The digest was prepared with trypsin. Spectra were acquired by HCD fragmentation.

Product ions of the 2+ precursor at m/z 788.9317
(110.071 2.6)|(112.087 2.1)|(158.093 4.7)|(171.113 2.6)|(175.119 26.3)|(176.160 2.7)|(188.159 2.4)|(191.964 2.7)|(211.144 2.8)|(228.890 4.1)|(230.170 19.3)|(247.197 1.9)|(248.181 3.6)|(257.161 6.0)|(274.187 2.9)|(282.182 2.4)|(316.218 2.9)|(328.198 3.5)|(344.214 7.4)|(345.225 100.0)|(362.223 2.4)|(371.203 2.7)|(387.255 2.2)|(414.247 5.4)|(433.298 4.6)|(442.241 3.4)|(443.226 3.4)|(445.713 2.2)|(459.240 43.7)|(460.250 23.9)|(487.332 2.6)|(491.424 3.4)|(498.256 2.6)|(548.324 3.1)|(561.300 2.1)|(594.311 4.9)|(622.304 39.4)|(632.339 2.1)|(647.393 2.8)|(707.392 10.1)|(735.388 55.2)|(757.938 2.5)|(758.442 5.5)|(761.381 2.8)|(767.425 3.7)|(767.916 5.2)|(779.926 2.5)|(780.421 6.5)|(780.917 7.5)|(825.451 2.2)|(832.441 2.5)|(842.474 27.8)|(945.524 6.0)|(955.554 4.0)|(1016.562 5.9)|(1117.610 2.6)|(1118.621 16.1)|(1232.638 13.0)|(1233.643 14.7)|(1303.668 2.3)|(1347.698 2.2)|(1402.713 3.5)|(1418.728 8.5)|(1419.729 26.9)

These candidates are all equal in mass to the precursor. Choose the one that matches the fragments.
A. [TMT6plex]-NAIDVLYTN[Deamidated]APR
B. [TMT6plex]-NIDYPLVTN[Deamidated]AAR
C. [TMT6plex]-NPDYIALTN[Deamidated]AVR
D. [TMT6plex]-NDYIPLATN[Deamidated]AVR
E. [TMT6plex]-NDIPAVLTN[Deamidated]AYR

(D)

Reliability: 99%
Ions assigned: 175.119: y1 +R | 274.187: y2 +V | 345.225: y3 +A | 460.250: y4 +N[Deamidated] | 561.300: y5 +T | 632.339: y6 +A | 842.474: y8 +PL | 955.554: y9 +I | 1118.621: y10 +Y | 1233.643: y11 +D | 344.214: b1 +[TMT6plex]-N | 459.240: b2 +D | 622.304: b3 +Y | 735.388: b4 +I | 832.441: b5 +P | 945.524: b6 +L | 1016.562: b7 +A | 1117.610: b8 +T | 1232.638: b9 +N[Deamidated] | 1303.668: b10 +A | 158.093: y1-17 | 257.161: y2-17 | 328.198: y3-17 | 442.241: y4-18 | 443.226: y4-17 | 825.451: y8-17 | 316.218: a1 | 594.311: a3 | 707.392: a4 | 779.926: precursor-18(2+) | 780.421: precursor-17(2+) | 171.113: AV internal | 211.144: IP internal | 282.182: PLA internal | 498.256: PLATN[Deamidated] internal | 112.087: immonium R-17 | 230.170: intact tag | 780.917: precursor-17(2+) isotope